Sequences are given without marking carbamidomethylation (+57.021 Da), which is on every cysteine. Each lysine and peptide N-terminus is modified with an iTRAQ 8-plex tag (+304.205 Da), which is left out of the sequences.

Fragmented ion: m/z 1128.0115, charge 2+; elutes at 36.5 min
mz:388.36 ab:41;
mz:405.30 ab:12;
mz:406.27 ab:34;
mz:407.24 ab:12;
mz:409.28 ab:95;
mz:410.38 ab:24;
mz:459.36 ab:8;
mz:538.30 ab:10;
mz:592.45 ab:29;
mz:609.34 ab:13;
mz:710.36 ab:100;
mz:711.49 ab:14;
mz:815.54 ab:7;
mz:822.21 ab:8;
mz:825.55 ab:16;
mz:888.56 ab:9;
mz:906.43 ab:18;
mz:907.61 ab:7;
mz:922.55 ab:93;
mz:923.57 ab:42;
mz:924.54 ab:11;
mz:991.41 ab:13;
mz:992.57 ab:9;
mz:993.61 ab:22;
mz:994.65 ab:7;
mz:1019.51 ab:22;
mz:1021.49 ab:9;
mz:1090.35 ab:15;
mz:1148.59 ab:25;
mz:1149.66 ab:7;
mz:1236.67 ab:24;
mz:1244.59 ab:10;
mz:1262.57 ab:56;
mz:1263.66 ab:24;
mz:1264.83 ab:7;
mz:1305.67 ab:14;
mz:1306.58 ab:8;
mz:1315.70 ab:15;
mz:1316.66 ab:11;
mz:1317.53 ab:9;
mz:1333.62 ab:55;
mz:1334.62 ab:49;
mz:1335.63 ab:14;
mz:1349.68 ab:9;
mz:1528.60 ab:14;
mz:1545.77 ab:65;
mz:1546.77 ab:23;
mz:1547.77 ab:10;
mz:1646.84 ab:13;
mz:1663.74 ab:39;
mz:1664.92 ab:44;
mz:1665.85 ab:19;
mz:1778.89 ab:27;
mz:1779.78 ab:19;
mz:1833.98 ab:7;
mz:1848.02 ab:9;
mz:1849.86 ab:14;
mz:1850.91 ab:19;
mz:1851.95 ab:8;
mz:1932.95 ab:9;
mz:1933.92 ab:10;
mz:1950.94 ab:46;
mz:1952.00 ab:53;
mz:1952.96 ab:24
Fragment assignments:
y3 409.28
y4 538.30
y5 609.34
y6 710.36
y7 825.55
y8 922.55
y9 993.61
y11 1236.67
y12 1349.68
y15 1663.74
y16 1778.89
y17 1849.86
b1 406.27
b3 592.45
b6 906.43
b7 1019.51
b8 1148.59
b9 1262.57
b10 1333.62
b12 1545.77
b13 1646.84
b2-18 459.36
b6-18 888.56
b9-18 1244.59
b10-18 1315.70
b12-17 1528.60
a7 991.41
a10 1305.67
b1 M+1 407.24
y3 M+1 410.38
y6 M+1 711.49
b6 M+1 907.61
y8 M+1 923.57
y9 M+1 994.65
b8 M+1 1149.66
b9 M+1 1263.66
b10 M+1 1334.62
b12 M+1 1546.77
y15 M+1 1664.92
y16 M+1 1779.78
y17 M+1 1850.91
Potential peptides:
* TADD(-18.01)GCLENAPDTAEFSR | 85%
PTMs: dehydration on D4; Elemental formula: C86[13C]7H143N26[15N]O36S; Calculated monoisotopic mass: 2254.0115 Da; Precursor mass error: -1.4 ppm; Matched intensity: 76%; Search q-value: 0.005; Protein match: Neuroendocrine protein 7B2 (Scg5, P27682); Neutral mass: 2254.008 Da; Stretches of unproven order: D4-C6, F16-R18

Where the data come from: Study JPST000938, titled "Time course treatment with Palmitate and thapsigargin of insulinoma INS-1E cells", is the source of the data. Sample source (organism): Rattus rattus. Experimental condition: material: INS-1E insulinoma cells; strain: INS-1E. Peptides were generated by digestion with trypsin. Fragment spectra were generated by CID and measured on LTQ Orbitrap Velos. MS2 resolution: low (0.5 m/z tolerance).